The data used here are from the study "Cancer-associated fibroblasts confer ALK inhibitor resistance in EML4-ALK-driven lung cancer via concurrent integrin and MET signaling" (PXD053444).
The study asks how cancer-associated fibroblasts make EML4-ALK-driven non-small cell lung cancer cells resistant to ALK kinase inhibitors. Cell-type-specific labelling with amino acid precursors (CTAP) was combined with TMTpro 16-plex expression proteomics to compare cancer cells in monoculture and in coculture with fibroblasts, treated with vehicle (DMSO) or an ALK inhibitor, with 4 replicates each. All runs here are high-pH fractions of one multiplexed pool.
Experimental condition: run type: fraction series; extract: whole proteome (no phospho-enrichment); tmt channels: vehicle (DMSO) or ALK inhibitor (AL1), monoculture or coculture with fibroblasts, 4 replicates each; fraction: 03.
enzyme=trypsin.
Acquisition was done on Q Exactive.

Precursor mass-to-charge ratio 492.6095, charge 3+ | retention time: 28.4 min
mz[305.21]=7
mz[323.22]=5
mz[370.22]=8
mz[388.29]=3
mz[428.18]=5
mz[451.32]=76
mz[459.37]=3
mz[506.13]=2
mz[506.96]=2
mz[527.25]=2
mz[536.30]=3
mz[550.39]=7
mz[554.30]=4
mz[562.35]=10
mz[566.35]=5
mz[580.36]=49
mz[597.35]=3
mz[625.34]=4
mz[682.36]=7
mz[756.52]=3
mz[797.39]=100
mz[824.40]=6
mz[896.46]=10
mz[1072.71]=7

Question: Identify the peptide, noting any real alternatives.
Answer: NRVPSAGDVEK[TMTpro] (almost certain, 99%)

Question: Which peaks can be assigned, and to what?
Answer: whole tag at 305.21, b3 at 370.22, y1 at 451.32, PSAGDV internal at 527.25, b5-18 at 536.30, b5 at 554.30, y2-18 at 562.35, y2 at 580.36, a6 at 597.35, b6 at 625.34, b7 at 682.36, b8 at 797.39, b9 at 896.46